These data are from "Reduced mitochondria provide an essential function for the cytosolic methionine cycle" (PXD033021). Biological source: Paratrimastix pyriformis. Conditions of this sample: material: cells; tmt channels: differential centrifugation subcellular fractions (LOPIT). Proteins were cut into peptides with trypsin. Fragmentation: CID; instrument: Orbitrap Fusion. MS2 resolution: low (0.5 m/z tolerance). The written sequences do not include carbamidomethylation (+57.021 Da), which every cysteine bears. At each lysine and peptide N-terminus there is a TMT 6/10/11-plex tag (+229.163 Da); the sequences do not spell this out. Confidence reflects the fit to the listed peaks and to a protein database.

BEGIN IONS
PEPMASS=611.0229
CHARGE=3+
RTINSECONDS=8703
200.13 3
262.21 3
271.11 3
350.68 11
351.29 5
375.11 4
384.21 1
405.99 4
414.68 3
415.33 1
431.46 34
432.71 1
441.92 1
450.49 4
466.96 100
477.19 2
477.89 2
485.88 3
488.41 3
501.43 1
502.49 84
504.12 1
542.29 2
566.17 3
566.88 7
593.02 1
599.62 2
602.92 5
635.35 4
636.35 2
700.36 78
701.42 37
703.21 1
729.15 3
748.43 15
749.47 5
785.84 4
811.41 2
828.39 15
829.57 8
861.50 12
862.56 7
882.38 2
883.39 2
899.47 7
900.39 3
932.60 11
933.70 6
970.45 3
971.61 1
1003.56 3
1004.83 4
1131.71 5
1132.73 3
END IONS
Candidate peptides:
#1 LYEILAAQPDLLSR	99%
PTMs: only the fixed ones; Chemical formula: C81[13C]4H140N19[15N]O24; Precursor error: +0.8 ppm; Precursor neutral mass: 1830.047 Da; Stretches of unproven order: L1-E3, P9-L12, S13-R14
Peaks accounted for: 262.21 = y2+, 350.68 = y6++, 414.68 = y7++, 431.46 = b5++, 450.49 = y8++, 466.96 = b6++, 485.88 = y9++, 502.49 = b7++, 542.29 = y10++, 635.35 = b3+, 636.35 = b3+ iso1, 700.36 = y6+, 701.42 = y6+ iso1, 748.43 = b4+, 749.47 = b4+ iso1, 828.39 = y7+, 829.57 = y7+ iso1, 861.50 = b5+, 862.56 = b5+ iso1, 899.47 = y8+, 900.39 = y8+ iso1, 932.60 = b6+, 933.70 = b6+ iso1, 970.45 = y9+, 971.61 = y9+ iso1, 1003.56 = b7+, 1131.71 = b8+, 1132.73 = b8+ iso1